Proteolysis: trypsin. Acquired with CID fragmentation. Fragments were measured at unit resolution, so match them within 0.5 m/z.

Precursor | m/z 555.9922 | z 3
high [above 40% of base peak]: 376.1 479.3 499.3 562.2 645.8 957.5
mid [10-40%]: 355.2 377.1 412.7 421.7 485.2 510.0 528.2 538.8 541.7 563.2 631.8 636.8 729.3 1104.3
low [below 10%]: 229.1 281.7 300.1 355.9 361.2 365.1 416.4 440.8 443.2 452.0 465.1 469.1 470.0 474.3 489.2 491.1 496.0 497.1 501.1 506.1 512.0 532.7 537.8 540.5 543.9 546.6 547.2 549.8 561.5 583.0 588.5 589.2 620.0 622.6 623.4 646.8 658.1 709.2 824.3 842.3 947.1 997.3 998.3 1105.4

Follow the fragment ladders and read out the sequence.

Charge 3+ and m/z 555.9922 put the neutral mass of the precursor at 1664.955 Da.

y ladder from the C-terminus, baseline water + proton = 19.018:
y1 376.1: +357.1 = K(+229.16)
y2 562.2: +186.1 = W
y3 709.2: +147.0 = F
y4 824.3: +115.1 = D
Remaining mass between the last y ion and MH+: 841.7 = a gap, not read here

Take a proton (1.007) as the start and read the b series from the N-terminus:
b? 658.1: +657.1 = a gap consistent with A + K(+229.16), after taking off the terminal +229.16
b? 729.3: +71.2 = A
b? 842.3: +113.0 = L/I
b? 957.5: +115.2 = D
b? 1104.3: +146.8 = F
Between the last b ion and the whole peptide (MH+ - H2O): 543.7 = a gap consistent with K(+229.16) + W

From these steps alone: {657.1}ALDFWK(tmt). L stands for leucine or isoleucine, which have the same mass.

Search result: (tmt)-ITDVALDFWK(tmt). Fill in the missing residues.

657.1 = (tmt)-ITDV (calculated 657.390)
Whole peptide: calculated 1664.954 Da, measured 1664.955.

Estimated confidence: near certain
Assigned peaks: 355.2 -> y3²⁺ | 365.1 -> b5²⁺ | 376.1 -> y1 | 377.1 -> y1 isotope | 412.7 -> y4²⁺ or b6-H2O²⁺ | 421.7 -> b6²⁺ | 469.1 -> y5²⁺ | 479.3 -> b7²⁺ | 543.9 -> b8-H2O²⁺ | 562.2 -> y2 | 563.2 -> y2 isotope | 636.8 -> b9-H2O²⁺ | 645.8 -> b9²⁺ | 658.1 -> b4 | 709.2 -> y3 | 729.3 -> b5 | 824.3 -> y4 | 842.3 -> b6 | 957.5 -> b7 | 1104.3 -> b8 | 1105.4 -> b8 isotope